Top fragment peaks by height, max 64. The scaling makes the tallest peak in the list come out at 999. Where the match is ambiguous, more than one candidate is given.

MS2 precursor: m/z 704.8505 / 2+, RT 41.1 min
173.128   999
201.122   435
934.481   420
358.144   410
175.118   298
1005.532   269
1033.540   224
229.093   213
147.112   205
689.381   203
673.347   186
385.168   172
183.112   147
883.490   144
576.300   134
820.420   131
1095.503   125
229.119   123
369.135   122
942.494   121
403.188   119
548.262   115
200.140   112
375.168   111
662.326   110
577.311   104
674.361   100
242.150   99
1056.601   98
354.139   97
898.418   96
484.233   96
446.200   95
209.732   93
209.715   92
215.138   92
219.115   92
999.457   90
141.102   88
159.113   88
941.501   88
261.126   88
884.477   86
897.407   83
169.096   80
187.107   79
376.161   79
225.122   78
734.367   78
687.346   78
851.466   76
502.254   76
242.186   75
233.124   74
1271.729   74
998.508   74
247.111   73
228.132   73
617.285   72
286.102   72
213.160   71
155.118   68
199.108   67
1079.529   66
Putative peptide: EVM[+15.9949]VNMLNSLSR (0.99)
Modifications: oxidation on M3
Mass error: +1.0 ppm
Share of listed intensity explained: 28%
Protein match: Sperm microtubule inner protein 6 (SPMIP6, Q8NCR6)
Species: Homo sapiens
Measured neutral mass: 1407.686 Da
Order taken from the database: E1-V2, N8-S11
Fragment matches:
ion	m/z
y1	175.118
a2	201.122
b2	229.119
b3-H2O	358.144
b3	376.161
y5	576.300
y6	689.381
y7	820.420
y8	934.481
y9	1033.540

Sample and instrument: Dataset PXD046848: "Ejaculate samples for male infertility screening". The sample under study is from Homo sapiens. The sample: material: spermatozoa; clinical group: healthy normozoospermic fertile. Digested with trypsin. MS/MS acquired on Q Exactive HF.